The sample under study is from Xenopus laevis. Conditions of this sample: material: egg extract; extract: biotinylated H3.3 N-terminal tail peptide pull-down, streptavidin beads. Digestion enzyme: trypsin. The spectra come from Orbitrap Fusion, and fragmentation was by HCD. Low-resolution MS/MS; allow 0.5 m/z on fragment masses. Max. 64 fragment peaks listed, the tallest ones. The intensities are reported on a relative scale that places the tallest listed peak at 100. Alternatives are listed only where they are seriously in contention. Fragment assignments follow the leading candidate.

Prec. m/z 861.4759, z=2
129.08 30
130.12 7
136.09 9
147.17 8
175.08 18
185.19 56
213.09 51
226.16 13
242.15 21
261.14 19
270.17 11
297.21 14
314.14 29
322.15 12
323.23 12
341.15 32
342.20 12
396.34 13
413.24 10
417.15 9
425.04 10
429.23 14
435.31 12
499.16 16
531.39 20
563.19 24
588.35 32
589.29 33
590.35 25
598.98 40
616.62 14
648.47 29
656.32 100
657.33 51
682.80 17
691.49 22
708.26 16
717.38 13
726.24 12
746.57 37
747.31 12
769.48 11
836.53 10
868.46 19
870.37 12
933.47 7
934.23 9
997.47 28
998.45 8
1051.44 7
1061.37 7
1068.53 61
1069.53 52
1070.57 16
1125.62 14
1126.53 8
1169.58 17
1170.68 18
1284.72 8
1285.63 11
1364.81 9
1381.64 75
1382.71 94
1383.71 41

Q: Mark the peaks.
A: 147.17 = y1 +K; 261.14 = y2 +N; 656.32 = y6; 769.48 = y7 +L; 870.37 = y8 +T; 1068.53 = y10 +PT; 1169.58 = y11 +T; 1284.72 = y12 +D; 1381.64 = y13 +P; 691.49 = y13^2; 213.09 = b2 +VL; 341.15 = b3 +Q; 129.08 = y1-H2O; 413.24 = y4-H2O; 1051.44 = y10-NH3; 185.19 = a2; 657.33 = y6+i; 1069.53 = y10+i

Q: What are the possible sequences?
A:
- VLQPDTPTTLPQAVNK 99%